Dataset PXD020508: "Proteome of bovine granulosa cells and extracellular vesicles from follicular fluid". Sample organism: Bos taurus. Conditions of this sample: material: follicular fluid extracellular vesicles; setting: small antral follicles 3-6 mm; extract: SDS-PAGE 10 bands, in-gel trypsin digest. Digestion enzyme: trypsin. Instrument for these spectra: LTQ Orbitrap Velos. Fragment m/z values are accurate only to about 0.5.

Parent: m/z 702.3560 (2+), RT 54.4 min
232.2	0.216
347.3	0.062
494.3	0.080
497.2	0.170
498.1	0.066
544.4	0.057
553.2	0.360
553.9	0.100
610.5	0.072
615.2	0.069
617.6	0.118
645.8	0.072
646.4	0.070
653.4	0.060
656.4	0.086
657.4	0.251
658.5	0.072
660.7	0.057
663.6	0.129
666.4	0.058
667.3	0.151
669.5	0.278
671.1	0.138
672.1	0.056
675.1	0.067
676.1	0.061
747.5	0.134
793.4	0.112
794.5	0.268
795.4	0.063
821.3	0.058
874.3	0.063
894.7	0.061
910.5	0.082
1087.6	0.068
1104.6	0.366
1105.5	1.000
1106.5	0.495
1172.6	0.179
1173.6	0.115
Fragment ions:
| m/z | ion |
|---|---|
| 232.2 | y2 |
| 553.2 | y10^2 |
| 645.8 | y11^2 |
| 667.3 | b5 |
| 874.3 | y8 |
| 894.7 | b8 |
| 1087.6 | y10-NH3 |
| 1104.6 | y10 |
| 1172.6 | b10 |
| 1173.6 | b10 isotope |
Ranking:
- LWVMHGAVMFGR | 99%
Elemental formula: C65H98N18O13S2; Calculated monoisotopic mass: 1402.7002 Da; Backbone bonds with an ion: 6 of 11; From protein: Solute carrier family 45 member 4 (SLC45A4, E1BGZ7); Species: Bos taurus; Measured neutral mass: 1402.697 Da; Residues the ladder does not order: V3-M4, G6-V8, M9-F10, G11-R12